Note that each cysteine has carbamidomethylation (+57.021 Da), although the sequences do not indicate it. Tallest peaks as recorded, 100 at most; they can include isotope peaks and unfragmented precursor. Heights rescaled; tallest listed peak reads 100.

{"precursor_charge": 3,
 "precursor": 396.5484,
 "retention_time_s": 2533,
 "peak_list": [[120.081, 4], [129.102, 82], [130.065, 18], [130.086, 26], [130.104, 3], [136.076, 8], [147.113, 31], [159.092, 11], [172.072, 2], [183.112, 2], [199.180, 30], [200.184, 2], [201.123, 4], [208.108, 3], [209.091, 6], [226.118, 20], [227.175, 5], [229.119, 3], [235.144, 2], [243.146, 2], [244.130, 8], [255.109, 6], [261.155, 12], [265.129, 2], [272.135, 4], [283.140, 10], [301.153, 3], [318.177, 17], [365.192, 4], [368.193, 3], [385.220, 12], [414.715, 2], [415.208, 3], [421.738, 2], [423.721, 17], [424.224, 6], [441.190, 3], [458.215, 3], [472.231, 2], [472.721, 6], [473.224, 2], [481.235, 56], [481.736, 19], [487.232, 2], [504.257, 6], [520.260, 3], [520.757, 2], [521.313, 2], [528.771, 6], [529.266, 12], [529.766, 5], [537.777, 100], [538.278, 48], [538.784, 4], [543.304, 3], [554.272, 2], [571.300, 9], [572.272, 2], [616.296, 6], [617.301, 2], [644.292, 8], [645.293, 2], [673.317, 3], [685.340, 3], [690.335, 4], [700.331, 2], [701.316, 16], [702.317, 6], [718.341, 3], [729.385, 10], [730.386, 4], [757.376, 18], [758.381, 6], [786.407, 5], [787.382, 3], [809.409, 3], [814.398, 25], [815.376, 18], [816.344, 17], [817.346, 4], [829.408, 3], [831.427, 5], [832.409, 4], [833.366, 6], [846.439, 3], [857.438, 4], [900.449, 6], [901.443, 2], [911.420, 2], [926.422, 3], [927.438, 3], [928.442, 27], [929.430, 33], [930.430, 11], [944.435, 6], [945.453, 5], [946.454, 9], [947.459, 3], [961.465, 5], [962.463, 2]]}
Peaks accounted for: 537.777 (y8++), 129.102 (y1-H2O+), 481.235 (y7++), 538.278 (y8++ isotope), 147.113 (y1+), 199.180 (a2+), 130.086 (y1-NH3+), 481.736 (y7++ isotope), 423.721 (y6++), 318.177 (y3+), 261.155 (y2+), 385.220 (int. LDR), 529.266 (y8-NH3++), 159.092 (Imm-W), 571.300 (int. LDRW), 644.292 (int. DRWW), 244.130 (y2-NH3+), 504.257 (y4+), 944.435 (y7-NH3+), 424.224 (y6++ isotope), 528.771 (y8-H2O++), 472.721 (y7-NH3++), 529.766 (y8-NH3++ isotope), 227.175 (b2+), 961.465 (y7+), 690.335 (y5+), 272.135 (int. DR), 538.784 (y8++ 2nd isotope), 201.123 (int. LD-CO), 829.408 (y6-NH3+), 229.119 (int. LD), 301.153 (y3-NH3+), 130.104 (y1-H2O+ isotope), 415.208 (y6-NH3++), 458.215 (int. DRW), 846.439 (y6+), 243.146 (y2-H2O+), 645.293 (int. DRWW isotope), 200.184 (a2+ isotope), 473.224 (y7-NH3++ isotope), 962.463 (y7+ isotope), 487.232 (y4-NH3+), 472.231 (y7-H2O++), 172.072 (int. GN)
Plausible peptides:
* ILDRWWGNK | 99%
Modified residues: none
Monoisotopic mass: 1186.6247 Da
Cleavages seen: 8 of 8
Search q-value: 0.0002
Source protein: Membrane-associated phosphatidylinositol transfer protein 1 (Pitpnm1, O35954)
Protein positions: 827-835
Observed mass: 1186.623 Da

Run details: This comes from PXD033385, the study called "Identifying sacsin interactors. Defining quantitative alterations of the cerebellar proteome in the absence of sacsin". The study covers Homo sapiens and Mus musculus. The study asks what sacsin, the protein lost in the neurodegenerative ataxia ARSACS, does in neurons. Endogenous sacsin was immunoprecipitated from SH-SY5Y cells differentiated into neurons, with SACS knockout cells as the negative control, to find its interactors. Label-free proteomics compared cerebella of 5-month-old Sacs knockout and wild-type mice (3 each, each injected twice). Sample conditions: strain: C57BL/6; material: cerebellum; genotype: Sacs knockout; extract: whole tissue lysate (8 M urea); method: Orbitrap Exploris 480. Digested with trypsin. Fragmentation = HCD.